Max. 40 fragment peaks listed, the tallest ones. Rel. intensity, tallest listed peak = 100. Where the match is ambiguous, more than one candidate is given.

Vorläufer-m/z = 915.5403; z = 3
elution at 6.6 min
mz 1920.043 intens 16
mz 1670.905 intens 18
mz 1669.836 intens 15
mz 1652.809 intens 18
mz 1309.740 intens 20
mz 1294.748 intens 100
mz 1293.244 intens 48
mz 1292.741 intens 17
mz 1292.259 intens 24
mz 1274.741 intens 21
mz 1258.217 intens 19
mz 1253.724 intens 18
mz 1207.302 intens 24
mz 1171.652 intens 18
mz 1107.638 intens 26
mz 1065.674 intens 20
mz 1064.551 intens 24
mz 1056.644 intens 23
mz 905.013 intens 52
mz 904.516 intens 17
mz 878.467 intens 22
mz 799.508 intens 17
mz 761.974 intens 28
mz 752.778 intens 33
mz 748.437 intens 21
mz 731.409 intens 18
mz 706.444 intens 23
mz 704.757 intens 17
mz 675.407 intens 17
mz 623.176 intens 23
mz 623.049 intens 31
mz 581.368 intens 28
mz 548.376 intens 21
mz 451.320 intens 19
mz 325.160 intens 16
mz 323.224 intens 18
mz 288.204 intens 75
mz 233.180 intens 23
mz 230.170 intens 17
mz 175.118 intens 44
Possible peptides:
#1 [TMTpro]-AK[TMTpro]EPTK[TMTpro]LADVYQAELR (prob. 0.90)
Modifications: a TMTpro tag on the N-terminus, a TMTpro tag on K2 and a TMTpro tag on K6
Elemental formula: C105[13C]21H209N25[15N]6O35
Theoretical neutral mass: 2743.6054 Da
Precursor mass error: -2.3 ppm
Cleavages seen: 5 of 15
Protein: Glial fibrillary acidic protein (GFAP, P14136)
Organism: Homo sapiens
Fragment ions: 288.204 -> y2; 175.118 -> y1; 1064.551 -> y9; 1056.644 -> b11-NH3(2+); 878.467 -> y7; 904.516 -> y13(2+); 1920.043 -> y14-NH3

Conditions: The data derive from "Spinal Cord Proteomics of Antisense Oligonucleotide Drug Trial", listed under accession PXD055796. Organism(s): Homo sapiens. Experimental condition: run type: fraction series; material: spinal cord tissue; extract: high-pH reversed-phase peptide fraction; fraction: 06. Digested with trypsin. MS2 spectra: HCD, acquired on Orbitrap Astral.